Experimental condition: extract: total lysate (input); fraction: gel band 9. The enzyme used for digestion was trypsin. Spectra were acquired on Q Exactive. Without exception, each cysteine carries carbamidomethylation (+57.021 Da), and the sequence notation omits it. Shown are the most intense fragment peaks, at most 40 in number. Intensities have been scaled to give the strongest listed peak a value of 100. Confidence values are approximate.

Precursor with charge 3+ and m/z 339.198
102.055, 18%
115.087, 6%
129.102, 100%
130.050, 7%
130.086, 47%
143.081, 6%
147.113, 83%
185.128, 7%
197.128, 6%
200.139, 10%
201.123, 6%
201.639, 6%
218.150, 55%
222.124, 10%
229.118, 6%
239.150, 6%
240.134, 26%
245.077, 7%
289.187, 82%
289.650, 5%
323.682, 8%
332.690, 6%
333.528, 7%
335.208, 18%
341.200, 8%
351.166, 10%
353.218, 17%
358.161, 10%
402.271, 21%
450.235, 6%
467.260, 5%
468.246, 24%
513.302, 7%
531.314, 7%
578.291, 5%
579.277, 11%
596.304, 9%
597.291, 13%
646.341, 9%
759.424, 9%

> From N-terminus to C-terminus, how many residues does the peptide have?
9 residues long.

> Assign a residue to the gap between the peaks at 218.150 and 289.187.
Gap of 71.037 observed, consistent with residue mass 71.037 for alanine (A).

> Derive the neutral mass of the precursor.
That works out to 1014.572 Da: (m/z − 1.00728) × 3.

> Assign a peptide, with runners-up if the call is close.
QKLDELAAK (prob. 99%)

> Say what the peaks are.
| m/z | ion |
|---|---|
| 129.10 | y(1)-H2O |
| 147.11 | y(1) |
| 289.19 | y(3) |
| 218.15 | y(2) |
| 130.09 | y(1)-NH3 |
| 240.13 | b(2)-NH3 |
| 468.25 | b(4)-NH3 |
| 402.27 | y(4) |
| 102.06 | Imm-E |
| 353.22 | b(3)-NH3 |
| 597.29 | b(5)-NH3 |
| 200.14 | y(2)-H2O |
| 358.16 | int. LDE |
| 759.42 | y(7) |
| 596.30 | b(5)-H2O |
| 646.34 | y(6) |
| 185.13 | int. LA |
| 513.30 | y(5)-H2O |
| 531.31 | y(5) |
| 245.08 | int. DE |
| 239.15 | b(2)-H2O |
| 115.09 | int. AA-CO |
| 201.12 | y(2)-NH3 |
| 229.12 | int. LD |
| 201.64 | y(4)++ |
| 143.08 | int. AA |
| 467.26 | b(4)-H2O |

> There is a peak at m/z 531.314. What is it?
mz=531.314; ion=y(5); description=the last 5 residues (ELAAK), charge 1+